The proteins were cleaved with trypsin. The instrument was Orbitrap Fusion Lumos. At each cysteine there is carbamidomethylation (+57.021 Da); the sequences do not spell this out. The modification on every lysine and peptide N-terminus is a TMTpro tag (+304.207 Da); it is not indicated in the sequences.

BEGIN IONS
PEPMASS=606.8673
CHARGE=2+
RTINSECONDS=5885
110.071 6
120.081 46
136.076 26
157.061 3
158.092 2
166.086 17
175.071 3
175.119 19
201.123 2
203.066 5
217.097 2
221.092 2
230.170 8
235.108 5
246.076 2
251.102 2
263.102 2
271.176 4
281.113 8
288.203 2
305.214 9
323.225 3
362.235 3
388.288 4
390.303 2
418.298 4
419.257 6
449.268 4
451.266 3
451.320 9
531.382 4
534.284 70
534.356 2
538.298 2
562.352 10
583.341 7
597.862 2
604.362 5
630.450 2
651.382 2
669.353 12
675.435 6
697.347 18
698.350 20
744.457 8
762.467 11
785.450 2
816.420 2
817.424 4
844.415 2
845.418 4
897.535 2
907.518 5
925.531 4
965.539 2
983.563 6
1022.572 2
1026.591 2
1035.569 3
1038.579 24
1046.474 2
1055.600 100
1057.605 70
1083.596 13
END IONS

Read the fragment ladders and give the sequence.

The precursor ion at m/z 606.8673 carries charge 2+, so its neutral mass is 1211.720 Da.

y series read C-terminus first; origin at water plus a proton (19.018):
y1 175.119: +156.101 = R
y2 288.203: +113.084 = L/I
y3 451.266: +163.063 = Y
y4 538.298: +87.032 = S
y5 651.382: +113.084 = L/I
From the last y ion up to MH+: 561.35 = a gap that may be R + T, after taking off the terminal +304.21 (this step gives no order)

Start at 1.007 (a proton) and follow the b series from the N-terminus:
b1 362.235: +361.228 = G with the terminal +304.21
b2 449.268: +87.033 = S
b3 562.352: +113.084 = L/I
b4 675.435: +113.083 = L/I
b5 762.467: +87.032 = S
b6 925.531: +163.064 = Y
Difference between MH+ less water and the last b ion: 269.19 = a gap that may be L/I + R (this step gives no order)

Sequence matched: GSILSYLR (theoretical mass 1211.720 Da). The mass differences alone cannot distinguish L from I.

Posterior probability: 0.99
Identified fragments: 136.076 immonium Y, 158.092 y(1)-NH3, 175.119 y(1), 271.176 y(2)-NH3, 288.203 y(2), 305.214 cleaved tag, 362.235 b(1), 449.268 b(2), 451.266 y(3), 534.356 a(3), 538.298 y(4), 562.352 b(3), 597.862 p-H2O²⁺, 651.382 y(5), 675.435 b(4), 744.457 b(5)-H2O, 762.467 b(5), 897.535 a(6), 907.518 b(6)-H2O, 925.531 b(6)